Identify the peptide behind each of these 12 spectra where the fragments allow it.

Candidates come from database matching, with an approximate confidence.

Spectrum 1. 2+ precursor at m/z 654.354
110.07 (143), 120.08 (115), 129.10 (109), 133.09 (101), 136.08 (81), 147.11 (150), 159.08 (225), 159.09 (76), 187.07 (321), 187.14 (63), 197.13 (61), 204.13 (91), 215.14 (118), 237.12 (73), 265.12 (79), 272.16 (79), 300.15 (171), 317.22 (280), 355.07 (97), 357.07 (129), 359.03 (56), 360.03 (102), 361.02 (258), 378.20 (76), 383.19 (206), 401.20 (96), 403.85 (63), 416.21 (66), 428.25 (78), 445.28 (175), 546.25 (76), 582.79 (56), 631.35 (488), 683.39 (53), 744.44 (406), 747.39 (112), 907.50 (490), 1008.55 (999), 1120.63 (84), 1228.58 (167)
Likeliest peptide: DAITYLWQGLK
Probability correct: 99%
Modifications: none
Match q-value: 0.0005
Fragment annotation: y1 = 147.11, y3 = 317.22, y4 = 445.28, y5 = 631.35, y6 = 744.44, y7 = 907.50, y8 = 1008.55, b2 = 187.07, b3 = 300.15, b4 = 401.20, y1-H2O = 129.10, y4-NH3 = 428.25, b4-H2O = 383.19, b5-H2O = 546.25, a2 = 159.08, a3 = 272.16, int IT-CO = 187.14, int IT-H2O = 197.13, int IT = 215.14, int TY-CO = 237.12, int TY = 265.12, int ITY = 378.20, immonium Y = 136.08, immonium W = 159.09

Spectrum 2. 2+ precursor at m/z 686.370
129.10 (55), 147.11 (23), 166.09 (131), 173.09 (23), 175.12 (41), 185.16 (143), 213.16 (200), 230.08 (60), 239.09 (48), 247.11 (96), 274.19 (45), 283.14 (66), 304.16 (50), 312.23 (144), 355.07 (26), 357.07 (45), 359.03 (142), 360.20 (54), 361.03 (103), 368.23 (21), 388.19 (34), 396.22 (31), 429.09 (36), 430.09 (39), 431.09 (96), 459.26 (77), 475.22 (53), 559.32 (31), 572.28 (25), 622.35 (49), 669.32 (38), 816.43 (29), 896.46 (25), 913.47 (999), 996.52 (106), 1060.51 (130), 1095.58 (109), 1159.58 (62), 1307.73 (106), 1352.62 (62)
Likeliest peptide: VIVM[Oxidation]PEGAVGEVR
Probability correct: 99%
Modifications: oxidation on M4
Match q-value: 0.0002
Fragment annotation: y1 = 175.12, y2 = 274.19, y5 = 559.32, y8 = 816.43, y9 = 913.47, y10 = 1060.51, y11 = 1159.58, b2 = 213.16, b3 = 312.23, b4 = 459.26, y9-NH3 = 896.46, y10-CH4SO = 996.52, y11-CH4SO = 1095.58, a2 = 185.16, int VM[Oxidation] = 247.11, int IVM[Oxidation] = 360.20

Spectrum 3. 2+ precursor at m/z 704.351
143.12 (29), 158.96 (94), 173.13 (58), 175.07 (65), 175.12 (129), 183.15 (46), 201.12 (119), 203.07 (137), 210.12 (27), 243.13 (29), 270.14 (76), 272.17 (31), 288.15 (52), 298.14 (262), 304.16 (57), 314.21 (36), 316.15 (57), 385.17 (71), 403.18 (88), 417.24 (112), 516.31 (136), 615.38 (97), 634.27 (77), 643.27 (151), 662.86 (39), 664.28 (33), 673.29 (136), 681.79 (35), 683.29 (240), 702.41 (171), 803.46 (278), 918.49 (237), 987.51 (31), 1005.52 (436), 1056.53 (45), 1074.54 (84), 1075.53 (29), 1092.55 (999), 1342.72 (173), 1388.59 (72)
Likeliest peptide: DSISSDTSVVIER
Probability correct: 99%
Modifications: none
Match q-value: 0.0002
Fragment annotation: y1 = 175.12, y2 = 304.16, y3 = 417.24, y4 = 516.31, y5 = 615.38, y6 = 702.41, y7 = 803.46, y8 = 918.49, y9 = 1005.52, y10 = 1092.55, b2 = 203.07, b3 = 316.15, b4 = 403.18, y9-H2O = 987.51, y10-H2O = 1074.54, y10-NH3 = 1075.53, b3-H2O = 298.14, b4-H2O = 385.17, a2 = 175.07, a3 = 288.15, int SI-CO = 173.13, int SI = 201.12, int IE = 243.13

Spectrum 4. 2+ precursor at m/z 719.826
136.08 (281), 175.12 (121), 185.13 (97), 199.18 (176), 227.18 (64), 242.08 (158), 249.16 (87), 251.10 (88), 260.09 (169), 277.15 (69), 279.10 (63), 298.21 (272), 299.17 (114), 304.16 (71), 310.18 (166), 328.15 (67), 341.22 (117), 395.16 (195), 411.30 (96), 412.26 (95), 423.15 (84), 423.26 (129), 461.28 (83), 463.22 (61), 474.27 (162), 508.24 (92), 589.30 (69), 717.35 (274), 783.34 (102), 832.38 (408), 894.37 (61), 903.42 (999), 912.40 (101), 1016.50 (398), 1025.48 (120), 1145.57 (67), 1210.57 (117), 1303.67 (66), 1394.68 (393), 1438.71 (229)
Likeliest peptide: GSDYLADQDAVER
Probability correct: 99%
Modifications: none
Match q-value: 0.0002
Fragment annotation: y1 = 175.12, y2 = 304.16, y4 = 474.27, y5 = 589.30, y6 = 717.35, y7 = 832.38, y8 = 903.42, y9 = 1016.50, b3 = 260.09, b4 = 423.15, b3-H2O = 242.08, a4 = 395.16, int LA = 185.13, int YL-CO = 249.16, int DY-CO = 251.10, int YL = 277.15, int DY = 279.10, int DYLA = 463.22, immonium Y = 136.08

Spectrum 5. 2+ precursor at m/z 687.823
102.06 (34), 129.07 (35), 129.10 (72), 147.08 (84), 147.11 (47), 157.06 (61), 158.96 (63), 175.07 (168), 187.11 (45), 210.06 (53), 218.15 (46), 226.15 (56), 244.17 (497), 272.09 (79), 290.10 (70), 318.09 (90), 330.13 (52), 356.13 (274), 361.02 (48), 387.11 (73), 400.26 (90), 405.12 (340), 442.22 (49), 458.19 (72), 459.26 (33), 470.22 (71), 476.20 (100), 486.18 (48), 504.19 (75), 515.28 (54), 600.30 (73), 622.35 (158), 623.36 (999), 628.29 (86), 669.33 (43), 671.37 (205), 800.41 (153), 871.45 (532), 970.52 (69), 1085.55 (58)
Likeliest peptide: SSDDVAEGVDGVPK
Probability correct: 99%
Modifications: none
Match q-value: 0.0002
Fragment annotation: y1 = 147.11, y2 = 244.17, y4 = 400.26, y5 = 515.28, y7 = 671.37, y8 = 800.41, y9 = 871.45, y10 = 970.52, y11 = 1085.55, b2 = 175.07, b3 = 290.10, b4 = 405.12, b5 = 504.19, y1-H2O = 129.10, y2-H2O = 226.15, b2-H2O = 157.06, b3-H2O = 272.09, b4-H2O = 387.11, b5-H2O = 486.18, a2 = 147.08, a5 = 476.20, int SDD = 318.09, int DDV = 330.13, immonium E = 102.06

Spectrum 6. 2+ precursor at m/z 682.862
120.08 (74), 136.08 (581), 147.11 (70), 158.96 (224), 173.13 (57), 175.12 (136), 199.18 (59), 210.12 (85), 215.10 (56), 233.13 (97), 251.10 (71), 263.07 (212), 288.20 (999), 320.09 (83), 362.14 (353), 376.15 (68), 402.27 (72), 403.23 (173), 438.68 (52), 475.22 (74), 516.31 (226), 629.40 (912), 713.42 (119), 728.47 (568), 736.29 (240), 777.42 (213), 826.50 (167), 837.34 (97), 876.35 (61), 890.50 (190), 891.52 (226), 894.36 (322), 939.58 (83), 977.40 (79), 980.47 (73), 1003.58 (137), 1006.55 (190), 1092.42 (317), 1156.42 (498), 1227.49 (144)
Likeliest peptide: VDM[Oxidation]IIM[Oxidation]IDAALK
Probability correct: 90%
Modifications: oxidation on M3 and oxidation on M6
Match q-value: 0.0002
Fragment annotation: y1 = 147.11, y4 = 402.27, y7 = 777.42, y8 = 890.50, y9 = 1003.58, b2 = 215.10, b3 = 362.14, b4 = 475.22, y7-CH4SO = 713.42, y8-CH4SO = 826.50, y9-CH4SO = 939.58

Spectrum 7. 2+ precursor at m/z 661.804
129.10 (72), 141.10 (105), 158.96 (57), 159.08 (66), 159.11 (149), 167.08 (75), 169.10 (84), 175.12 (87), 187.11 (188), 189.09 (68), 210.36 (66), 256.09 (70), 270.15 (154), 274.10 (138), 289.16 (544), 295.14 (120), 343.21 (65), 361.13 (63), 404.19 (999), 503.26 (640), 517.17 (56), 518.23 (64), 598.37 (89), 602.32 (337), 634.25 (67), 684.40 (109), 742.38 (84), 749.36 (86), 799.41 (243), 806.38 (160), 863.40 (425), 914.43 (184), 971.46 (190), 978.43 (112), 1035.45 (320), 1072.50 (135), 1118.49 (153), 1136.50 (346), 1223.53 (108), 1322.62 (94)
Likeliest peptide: VSTGDGGM[Oxidation]VVDGGR
Probability correct: 99%
Modifications: oxidation on M8
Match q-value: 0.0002
Fragment annotation: y1 = 175.12, y3 = 289.16, y4 = 404.19, y5 = 503.26, y6 = 602.32, y7 = 749.36, y8 = 806.38, y9 = 863.40, y10 = 978.43, y11 = 1035.45, y11++ = 518.23, y12 = 1136.50, y13 = 1223.53, b2 = 187.11, y8-CH4SO = 742.38, y9-CH4SO = 799.41, y10-CH4SO = 914.43, y11-CH4SO = 971.46, y12-CH4SO = 1072.50, y12-H2O = 1118.49, b2-H2O = 169.10, b3-H2O = 270.15, a2 = 159.11, int TG = 159.08, int ST = 189.09, int TGD-H2O = 256.09, int TGD = 274.10, int STGD = 361.13

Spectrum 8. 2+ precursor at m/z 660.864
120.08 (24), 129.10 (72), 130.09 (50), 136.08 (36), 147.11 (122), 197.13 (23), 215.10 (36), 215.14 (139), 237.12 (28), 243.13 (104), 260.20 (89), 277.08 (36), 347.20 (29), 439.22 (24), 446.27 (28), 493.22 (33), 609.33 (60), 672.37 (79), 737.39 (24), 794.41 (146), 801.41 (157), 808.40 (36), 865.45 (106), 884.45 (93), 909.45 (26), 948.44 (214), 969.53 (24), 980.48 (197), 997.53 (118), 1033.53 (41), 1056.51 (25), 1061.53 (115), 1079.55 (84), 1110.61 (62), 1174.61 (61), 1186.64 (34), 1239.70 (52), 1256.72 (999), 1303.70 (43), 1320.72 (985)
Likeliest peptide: RVESSIEM[Oxidation]LLK
Probability correct: 99%
Modifications: oxidation on M8
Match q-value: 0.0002
Fragment annotation: y1 = 147.11, y2 = 260.20, b6 = 672.37, b7 = 801.41, b8 = 948.44, b9 = 1061.53, b10 = 1174.61, y1-H2O = 129.10, y1-NH3 = 130.09, b8-CH4SO = 884.45, b9-CH4SO = 997.53, b10-CH4SO = 1110.61, a9 = 1033.53, precursor = 1320.72

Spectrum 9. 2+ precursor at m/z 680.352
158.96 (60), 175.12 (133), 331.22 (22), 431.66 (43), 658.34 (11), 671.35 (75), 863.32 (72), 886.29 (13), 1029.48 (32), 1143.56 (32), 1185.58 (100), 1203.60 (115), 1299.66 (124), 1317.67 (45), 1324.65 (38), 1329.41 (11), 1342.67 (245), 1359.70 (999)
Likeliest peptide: REEVTGEVERR
Probability correct: 90%
Modifications: none
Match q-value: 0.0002
Fragment annotation: y1 = 175.12, y2 = 331.22, y10 = 1203.60, b9 = 1029.48, b10 = 1185.58, precursor-H2O++ = 671.35, precursor = 1359.70

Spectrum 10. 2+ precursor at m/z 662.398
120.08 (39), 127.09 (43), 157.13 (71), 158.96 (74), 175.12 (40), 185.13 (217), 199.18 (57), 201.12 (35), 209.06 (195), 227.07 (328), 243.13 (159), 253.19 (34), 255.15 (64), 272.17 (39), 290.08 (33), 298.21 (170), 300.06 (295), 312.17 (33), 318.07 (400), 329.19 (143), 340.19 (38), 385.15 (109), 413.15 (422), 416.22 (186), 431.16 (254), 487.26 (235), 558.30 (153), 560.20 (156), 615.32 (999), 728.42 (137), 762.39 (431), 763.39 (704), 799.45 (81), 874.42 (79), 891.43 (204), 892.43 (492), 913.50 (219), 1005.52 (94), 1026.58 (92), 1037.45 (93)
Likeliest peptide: IALINAPLEIEK
Probability correct: 90%
Modifications: none
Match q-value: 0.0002
Fragment annotation: y6 = 728.42, y7 = 799.45, y8 = 913.50, y9 = 1026.58, b2 = 185.13, b3 = 298.21, a2 = 157.13

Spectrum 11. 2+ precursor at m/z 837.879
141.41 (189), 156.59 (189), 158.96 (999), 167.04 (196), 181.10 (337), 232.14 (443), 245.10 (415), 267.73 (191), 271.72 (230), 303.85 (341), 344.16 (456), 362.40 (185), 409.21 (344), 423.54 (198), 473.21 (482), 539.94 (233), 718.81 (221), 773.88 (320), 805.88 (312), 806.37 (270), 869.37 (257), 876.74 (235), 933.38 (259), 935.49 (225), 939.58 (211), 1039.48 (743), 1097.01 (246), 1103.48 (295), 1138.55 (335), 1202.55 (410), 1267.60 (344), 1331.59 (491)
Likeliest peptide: M[Oxidation]PVEVGIFEM[Oxidation]YDGR
Probability correct: 90%
Modifications: oxidation on M1 and oxidation on M10
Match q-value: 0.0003
Fragment annotation: y2 = 232.14, y7 = 933.38, y9 = 1103.48, y10 = 1202.55, y11 = 1331.59, b2 = 245.10, b3 = 344.16, b4 = 473.21, y9-CH4SO = 1039.48, y10-CH4SO = 1138.55, y11-CH4SO = 1267.60, b2-CH4SO = 181.10, b4-CH4SO = 409.21, precursor-CH4SO++ = 805.88

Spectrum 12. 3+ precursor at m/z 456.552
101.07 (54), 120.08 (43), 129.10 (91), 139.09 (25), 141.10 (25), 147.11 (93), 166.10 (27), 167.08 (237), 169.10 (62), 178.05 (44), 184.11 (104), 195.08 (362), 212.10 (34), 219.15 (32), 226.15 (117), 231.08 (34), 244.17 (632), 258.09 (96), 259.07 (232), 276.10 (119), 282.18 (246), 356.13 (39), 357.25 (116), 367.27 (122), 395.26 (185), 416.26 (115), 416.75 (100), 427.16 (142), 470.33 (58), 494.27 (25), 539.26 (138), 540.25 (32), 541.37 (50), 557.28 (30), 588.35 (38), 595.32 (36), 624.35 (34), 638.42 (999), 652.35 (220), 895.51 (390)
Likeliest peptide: DDADAVSVTFTAR
Probability correct: 60%
Fragment annotation: y4 = 494.27, y5 = 595.32, immonium F = 120.08

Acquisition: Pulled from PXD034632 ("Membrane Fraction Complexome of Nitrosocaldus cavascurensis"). Sample organism: Candidatus Nitrosocaldus cavascurensis. Protein cleavage by trypsin. The instrument in this experiment was Q Exactive HF. Fragments with a clear isotope pattern were recalculated as singly charged ions.